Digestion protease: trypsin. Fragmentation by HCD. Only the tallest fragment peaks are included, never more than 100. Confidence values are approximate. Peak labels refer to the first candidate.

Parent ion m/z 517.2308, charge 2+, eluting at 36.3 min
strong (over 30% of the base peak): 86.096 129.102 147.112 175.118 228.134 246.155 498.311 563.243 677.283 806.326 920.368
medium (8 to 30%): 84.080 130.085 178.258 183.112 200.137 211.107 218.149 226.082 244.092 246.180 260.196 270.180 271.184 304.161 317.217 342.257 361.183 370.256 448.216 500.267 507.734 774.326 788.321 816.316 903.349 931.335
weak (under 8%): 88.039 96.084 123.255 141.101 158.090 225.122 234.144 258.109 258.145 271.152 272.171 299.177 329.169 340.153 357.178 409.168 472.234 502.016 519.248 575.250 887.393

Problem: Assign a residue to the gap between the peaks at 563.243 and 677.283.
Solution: For a gap of 114.040, the match is asparagine (N), with residue mass 114.043.

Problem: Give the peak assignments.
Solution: 175.118 [y(1)], 246.155 [y(2)], 361.183 [y(3)], 448.216 [y(4)], 563.243 [y(5)], 677.283 [y(6)], 806.326 [y(7)], 920.368 [y(8)], 228.134 [b(2)], 357.178 [b(3)], 158.090 [y(1)-NH3], 903.349 [y(8)-NH3], 211.107 [b(2)-NH3], 340.153 [b(3)-NH3], 200.137 [a(2)], 226.082 [internal NE-H2O], 244.092 [internal NE], 86.096 [imm(L/I)], 88.039 [imm(D)]

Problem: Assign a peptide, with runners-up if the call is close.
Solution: INENDSDAR (99%)

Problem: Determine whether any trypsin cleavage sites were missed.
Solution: None were missed.